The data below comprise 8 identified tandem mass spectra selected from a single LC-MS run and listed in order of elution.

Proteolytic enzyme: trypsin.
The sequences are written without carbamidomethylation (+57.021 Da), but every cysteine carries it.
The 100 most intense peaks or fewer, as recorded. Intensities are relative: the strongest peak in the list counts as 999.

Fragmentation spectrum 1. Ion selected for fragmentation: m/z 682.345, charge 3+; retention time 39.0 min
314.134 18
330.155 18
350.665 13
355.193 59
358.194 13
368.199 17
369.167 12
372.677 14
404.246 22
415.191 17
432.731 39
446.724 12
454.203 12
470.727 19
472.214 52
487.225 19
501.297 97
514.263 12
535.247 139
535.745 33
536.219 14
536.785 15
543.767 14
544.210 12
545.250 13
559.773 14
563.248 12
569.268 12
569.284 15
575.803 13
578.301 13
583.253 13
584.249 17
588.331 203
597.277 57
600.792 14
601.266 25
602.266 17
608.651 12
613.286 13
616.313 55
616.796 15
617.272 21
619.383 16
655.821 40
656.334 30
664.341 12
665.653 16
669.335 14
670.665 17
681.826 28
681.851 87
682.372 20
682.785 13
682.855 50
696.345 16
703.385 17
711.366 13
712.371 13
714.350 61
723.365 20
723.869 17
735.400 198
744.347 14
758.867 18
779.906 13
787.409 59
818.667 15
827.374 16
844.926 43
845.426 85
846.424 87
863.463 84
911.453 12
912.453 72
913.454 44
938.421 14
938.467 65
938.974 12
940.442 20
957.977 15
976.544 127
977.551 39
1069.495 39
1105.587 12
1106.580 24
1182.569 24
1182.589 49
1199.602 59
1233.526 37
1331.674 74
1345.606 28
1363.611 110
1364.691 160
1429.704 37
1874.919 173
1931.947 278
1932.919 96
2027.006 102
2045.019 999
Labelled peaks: {"404.25": "y3", "501.30": "y4", "588.33": "y5", "735.40": "y6", "368.20": "y6++", "863.46": "y7", "976.54": "y8", "1105.59": "y9", "1331.67": "y11", "723.37": "y12++", "787.41": "y13++", "844.93": "y14++", "1874.92": "y15", "1931.95": "y16", "472.21": "b4", "714.35": "b6", "940.44": "b8", "470.73": "b8++", "1069.50": "b9", "535.25": "b9++", "1182.57": "b10", "655.82": "b11++", "846.42": "y7-NH3", "957.98": "y16-NH3++", "454.20": "b4-H2O", "696.35": "b6-H2O", "912.45": "a8", "2045.02": "precursor", "314.13": "int SPE", "355.19": "int PEK", "487.23": "int GWDK", "744.35": "int PEELQF", "535.75": "b9++ iso1", "723.87": "y12++ iso1", "845.43": "y14++ iso1", "913.45": "a8 iso1", "977.55": "y8 iso1"}
Match: IGWDKNPEELQFSPEKK
Confidence: very high, 99%
Not ruled out: none found
Monoisotopic mass: 2044.0266 Da
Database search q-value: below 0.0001

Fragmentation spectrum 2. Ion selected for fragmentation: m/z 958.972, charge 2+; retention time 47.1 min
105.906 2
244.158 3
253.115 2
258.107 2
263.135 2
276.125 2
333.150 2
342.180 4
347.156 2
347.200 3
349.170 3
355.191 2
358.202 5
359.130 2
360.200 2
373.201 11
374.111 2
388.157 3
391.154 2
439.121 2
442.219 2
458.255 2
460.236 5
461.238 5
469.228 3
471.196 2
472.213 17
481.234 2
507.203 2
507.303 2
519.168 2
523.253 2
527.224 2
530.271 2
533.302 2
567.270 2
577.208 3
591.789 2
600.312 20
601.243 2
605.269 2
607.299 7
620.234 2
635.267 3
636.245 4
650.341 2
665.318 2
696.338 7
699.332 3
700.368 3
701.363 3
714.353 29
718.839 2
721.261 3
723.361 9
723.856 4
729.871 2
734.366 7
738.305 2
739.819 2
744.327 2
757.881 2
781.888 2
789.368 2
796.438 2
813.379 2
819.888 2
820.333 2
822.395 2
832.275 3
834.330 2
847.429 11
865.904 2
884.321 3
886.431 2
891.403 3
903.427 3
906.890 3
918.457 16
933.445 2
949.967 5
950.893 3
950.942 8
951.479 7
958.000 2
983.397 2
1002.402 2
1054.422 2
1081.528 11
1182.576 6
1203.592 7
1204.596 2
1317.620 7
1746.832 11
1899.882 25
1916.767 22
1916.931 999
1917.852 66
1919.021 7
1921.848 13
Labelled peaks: {"373.20": "y3", "460.24": "y4", "607.30": "y5", "1203.59": "y10", "1317.62": "y11", "723.36": "y12++", "1746.83": "y14", "472.21": "b4", "600.31": "b5", "714.35": "b6", "1182.58": "b10", "591.79": "b10++", "355.19": "y3-H2O", "442.22": "y4-H2O", "696.34": "b6-H2O", "949.97": "precursor-H2O++", "1916.93": "precursor", "1204.60": "y10 iso1"}
Match: IGWDKNPEELQFSPEK
Confidence: high, 90%
Not ruled out: none found
Monoisotopic mass: 1915.9316 Da
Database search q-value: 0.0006
Apparently also in the isolation window: VYEDETTYAFNDINPK (2+, m/z 959.93): b2 263.14, b4 507.20, b5 636.25, y7 847.43, y9 1081.53

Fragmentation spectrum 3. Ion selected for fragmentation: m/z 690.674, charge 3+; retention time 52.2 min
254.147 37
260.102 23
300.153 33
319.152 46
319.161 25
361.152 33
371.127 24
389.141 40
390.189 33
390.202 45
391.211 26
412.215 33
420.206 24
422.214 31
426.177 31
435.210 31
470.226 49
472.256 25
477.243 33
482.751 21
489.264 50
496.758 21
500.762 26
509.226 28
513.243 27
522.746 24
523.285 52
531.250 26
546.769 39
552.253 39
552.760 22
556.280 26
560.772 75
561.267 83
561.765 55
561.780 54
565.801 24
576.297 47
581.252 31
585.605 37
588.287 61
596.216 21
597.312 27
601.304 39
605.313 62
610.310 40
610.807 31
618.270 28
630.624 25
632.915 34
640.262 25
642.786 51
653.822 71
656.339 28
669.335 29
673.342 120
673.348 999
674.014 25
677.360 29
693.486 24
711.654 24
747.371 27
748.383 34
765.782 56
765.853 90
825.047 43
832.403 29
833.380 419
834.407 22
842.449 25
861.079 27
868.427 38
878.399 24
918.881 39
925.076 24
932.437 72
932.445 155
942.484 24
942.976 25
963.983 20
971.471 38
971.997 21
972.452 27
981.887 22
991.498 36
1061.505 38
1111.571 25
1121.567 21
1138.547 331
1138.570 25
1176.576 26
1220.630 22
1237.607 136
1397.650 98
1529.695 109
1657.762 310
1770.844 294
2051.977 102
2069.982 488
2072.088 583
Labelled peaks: {"319.16": "y3", "390.20": "y4", "489.26": "y5", "576.30": "y6", "673.35": "y7", "833.38": "y8", "932.45": "y9", "1061.51": "y10", "531.25": "y10++", "1529.70": "y14", "1657.76": "y15", "1770.84": "y16", "942.48": "y17++", "300.15": "b3", "1138.55": "b10", "1237.61": "b11", "1397.65": "b12", "523.29": "b5-H2O", "610.31": "b6-H2O", "747.37": "b7-H2O", "991.50": "b9-H2O", "560.77": "b10-H2O++", "561.27": "b10-NH3++", "832.40": "b15-NH3++", "2069.98": "precursor", "470.23": "int PSVAD", "561.77": "b10-NH3++ iso1"}
Match: EGILQSHMLEVCPSVADGK
Confidence: high, 90%
Not ruled out: none found
Monoisotopic mass: 2068.9922 Da
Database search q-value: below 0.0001

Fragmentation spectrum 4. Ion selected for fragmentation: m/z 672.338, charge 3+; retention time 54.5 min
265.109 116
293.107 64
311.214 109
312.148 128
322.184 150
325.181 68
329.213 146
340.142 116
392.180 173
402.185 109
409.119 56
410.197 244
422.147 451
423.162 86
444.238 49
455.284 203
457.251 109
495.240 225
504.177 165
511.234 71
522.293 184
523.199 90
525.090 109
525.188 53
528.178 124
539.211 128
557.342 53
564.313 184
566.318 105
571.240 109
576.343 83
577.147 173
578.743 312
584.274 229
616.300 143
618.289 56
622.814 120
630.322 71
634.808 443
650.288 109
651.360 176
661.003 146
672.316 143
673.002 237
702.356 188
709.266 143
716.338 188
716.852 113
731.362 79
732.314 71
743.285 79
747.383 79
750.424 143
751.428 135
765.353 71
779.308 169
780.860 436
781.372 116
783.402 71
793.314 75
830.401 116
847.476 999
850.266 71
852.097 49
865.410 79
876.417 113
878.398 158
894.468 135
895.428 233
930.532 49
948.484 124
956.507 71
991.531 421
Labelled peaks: {"651.36": "y5", "750.42": "y6", "847.48": "y7", "634.81": "y10++", "716.34": "y11++", "780.86": "y12++", "830.40": "y13++", "455.28": "b4", "747.38": "b6", "876.42": "b7", "566.32": "b5-H2O", "392.18": "int VEY", "751.43": "y6 iso1"}
Match: LIEVEYEEYPVEIHPR
Confidence: high, 90%
Not ruled out: none found
Monoisotopic mass: 2014.0048 Da
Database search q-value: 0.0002

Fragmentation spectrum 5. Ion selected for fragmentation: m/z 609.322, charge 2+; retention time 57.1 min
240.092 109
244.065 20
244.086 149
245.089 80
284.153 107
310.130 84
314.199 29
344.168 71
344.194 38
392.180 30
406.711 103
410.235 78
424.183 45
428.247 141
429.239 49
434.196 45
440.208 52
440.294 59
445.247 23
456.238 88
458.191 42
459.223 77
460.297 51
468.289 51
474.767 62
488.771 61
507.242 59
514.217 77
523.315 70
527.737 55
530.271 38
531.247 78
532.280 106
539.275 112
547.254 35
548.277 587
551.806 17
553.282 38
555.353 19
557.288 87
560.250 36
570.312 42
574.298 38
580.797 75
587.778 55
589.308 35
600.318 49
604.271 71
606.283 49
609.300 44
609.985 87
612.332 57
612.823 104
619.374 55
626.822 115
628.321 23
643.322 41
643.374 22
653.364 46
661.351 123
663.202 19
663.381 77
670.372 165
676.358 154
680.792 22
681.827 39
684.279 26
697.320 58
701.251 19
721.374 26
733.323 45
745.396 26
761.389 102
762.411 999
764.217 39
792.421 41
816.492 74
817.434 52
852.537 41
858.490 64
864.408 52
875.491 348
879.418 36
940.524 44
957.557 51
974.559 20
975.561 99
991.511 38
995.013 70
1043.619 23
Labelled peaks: {"548.28": "y4", "762.41": "y6", "875.49": "y7", "974.56": "y8", "456.24": "b5", "557.29": "b6", "670.37": "b7", "434.20": "y3-NH3", "530.27": "y4-H2O", "531.25": "y4-NH3", "539.28": "b6-H2O", "428.25": "a5", "600.32": "precursor-H2O++", "468.29": "int TIPR"}
Match: GGEVITIPRFE
Confidence: very high, 99%
Not ruled out: none found
Monoisotopic mass: 1216.6452 Da
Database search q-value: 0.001

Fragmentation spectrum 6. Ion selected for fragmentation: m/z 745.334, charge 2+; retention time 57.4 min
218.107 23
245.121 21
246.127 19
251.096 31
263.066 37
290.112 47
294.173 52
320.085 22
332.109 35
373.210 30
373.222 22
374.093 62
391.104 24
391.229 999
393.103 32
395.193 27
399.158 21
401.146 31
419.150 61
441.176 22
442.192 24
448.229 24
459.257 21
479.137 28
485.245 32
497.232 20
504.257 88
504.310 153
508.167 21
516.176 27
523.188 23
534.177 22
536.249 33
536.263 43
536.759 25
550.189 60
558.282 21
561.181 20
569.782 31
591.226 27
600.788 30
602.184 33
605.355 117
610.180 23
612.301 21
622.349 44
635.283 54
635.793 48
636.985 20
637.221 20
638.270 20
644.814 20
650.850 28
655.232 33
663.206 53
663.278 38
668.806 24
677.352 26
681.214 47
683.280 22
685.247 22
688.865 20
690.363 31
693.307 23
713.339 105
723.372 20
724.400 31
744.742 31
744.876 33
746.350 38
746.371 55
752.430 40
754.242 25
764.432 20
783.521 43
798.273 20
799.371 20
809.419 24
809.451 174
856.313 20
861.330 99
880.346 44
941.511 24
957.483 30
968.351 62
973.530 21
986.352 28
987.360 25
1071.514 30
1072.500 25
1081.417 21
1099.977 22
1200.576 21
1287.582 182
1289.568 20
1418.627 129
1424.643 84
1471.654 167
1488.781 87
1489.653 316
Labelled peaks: {"391.23": "y3", "504.31": "y4", "605.36": "y5", "752.43": "y6", "809.45": "y7", "1071.51": "y9", "536.26": "y9++", "1200.58": "y10", "600.79": "y10++", "1287.58": "y11", "1418.63": "y12", "290.11": "b3", "419.15": "b4", "534.18": "b5", "681.21": "b6", "986.35": "b9", "373.22": "y3-H2O", "504.26": "y9-CH4SO++", "635.28": "y11-H2O++", "635.79": "y11-NH3++", "401.15": "b4-H2O", "516.18": "b5-H2O", "663.21": "b6-H2O", "968.35": "b9-H2O", "1081.42": "b10-H2O", "713.34": "precursor-CH4SO++", "1489.65": "precursor", "263.07": "int DM(+15.99)", "332.11": "int SED", "459.26": "int FTIP", "987.36": "b9 iso1"}
Match: AMSEDM(+15.99)GFTIPFK
Confidence: very high, 99%
Not ruled out: none found
Monoisotopic mass: 1488.6629 Da
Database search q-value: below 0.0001

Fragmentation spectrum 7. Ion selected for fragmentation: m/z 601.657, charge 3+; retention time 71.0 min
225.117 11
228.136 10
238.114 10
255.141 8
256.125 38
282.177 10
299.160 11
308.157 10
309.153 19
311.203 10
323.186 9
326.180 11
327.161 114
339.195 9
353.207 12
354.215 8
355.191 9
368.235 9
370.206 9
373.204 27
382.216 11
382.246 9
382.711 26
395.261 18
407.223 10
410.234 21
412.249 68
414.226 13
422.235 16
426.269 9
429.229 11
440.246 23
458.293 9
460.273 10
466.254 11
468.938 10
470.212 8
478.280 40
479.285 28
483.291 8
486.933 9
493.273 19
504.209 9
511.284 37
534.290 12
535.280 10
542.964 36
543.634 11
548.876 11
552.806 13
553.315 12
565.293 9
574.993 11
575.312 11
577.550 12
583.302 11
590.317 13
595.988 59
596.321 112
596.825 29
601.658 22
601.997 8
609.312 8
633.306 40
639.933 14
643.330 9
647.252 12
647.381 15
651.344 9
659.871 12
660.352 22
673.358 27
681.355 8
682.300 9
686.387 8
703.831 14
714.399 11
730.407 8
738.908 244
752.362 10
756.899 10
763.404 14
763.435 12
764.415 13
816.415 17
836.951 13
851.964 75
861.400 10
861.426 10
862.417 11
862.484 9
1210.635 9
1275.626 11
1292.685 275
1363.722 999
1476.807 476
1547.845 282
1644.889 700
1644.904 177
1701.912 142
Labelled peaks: {"478.28": "y3", "763.40": "y6", "382.22": "y6++", "552.81": "y9++", "596.32": "y10++", "1292.69": "y11", "1363.72": "y12", "1476.81": "y13", "738.91": "y13++", "1547.85": "y14", "1644.90": "y15", "1701.91": "y16", "256.13": "b3", "327.16": "b4", "440.25": "b5", "511.28": "b6", "460.27": "y3-H2O", "633.31": "y5-NH3", "373.20": "y6-H2O++", "861.43": "y7-NH3", "673.36": "y12-H2O++", "238.11": "b3-H2O", "309.15": "b4-H2O", "422.24": "b5-H2O", "493.27": "b6-H2O", "681.36": "b8-H2O", "228.14": "a3", "412.25": "a5", "483.29": "a6", "595.99": "precursor-NH3+++", "601.66": "precursor+++", "282.18": "int PAI", "429.23": "int SLID", "596.83": "y10++ iso1", "602.00": "precursor+++ iso1"}
Match: TGPAIATSLIDLGDRFR
Confidence: very high, 99%
Not ruled out: none found
Monoisotopic mass: 1801.9686 Da
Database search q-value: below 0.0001

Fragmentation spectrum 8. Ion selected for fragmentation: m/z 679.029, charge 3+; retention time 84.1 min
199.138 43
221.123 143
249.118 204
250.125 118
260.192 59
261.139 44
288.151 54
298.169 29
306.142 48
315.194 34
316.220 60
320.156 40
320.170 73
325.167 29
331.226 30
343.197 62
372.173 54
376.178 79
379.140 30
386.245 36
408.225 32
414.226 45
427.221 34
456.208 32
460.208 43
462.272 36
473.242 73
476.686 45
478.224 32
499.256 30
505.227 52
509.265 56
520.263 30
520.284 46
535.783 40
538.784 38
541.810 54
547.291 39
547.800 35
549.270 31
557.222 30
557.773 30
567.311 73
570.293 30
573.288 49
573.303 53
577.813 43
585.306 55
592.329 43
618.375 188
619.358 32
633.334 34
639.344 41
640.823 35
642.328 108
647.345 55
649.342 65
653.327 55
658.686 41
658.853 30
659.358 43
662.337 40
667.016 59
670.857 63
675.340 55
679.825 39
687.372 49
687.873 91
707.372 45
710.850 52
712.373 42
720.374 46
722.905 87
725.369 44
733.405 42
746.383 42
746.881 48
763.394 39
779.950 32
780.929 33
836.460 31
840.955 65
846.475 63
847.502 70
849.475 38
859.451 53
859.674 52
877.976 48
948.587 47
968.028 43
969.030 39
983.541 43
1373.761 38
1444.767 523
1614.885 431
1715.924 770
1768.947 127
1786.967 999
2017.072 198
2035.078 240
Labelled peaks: {"260.19": "y2", "331.23": "y3", "618.38": "y6", "733.41": "y7", "846.48": "y8", "541.81": "y10++", "658.85": "y12++", "1373.76": "y13", "687.37": "y13++", "1444.77": "y14", "722.91": "y14++", "1614.89": "y16", "1715.92": "y17", "1786.97": "y18", "249.12": "b2", "320.16": "b3", "478.22": "b5", "662.34": "b7", "849.48": "y17-H2O++", "1768.95": "y18-H2O", "460.21": "b5-H2O", "573.30": "b6-H2O", "221.12": "a2", "2035.08": "precursor", "288.15": "int SLS", "343.20": "int ATGI", "659.36": "y12++ iso1"}
Match: TFATGIAGFSHVIDSLSAIK
Confidence: very high, 98%
Not ruled out: none found
Monoisotopic mass: 2034.0786 Da
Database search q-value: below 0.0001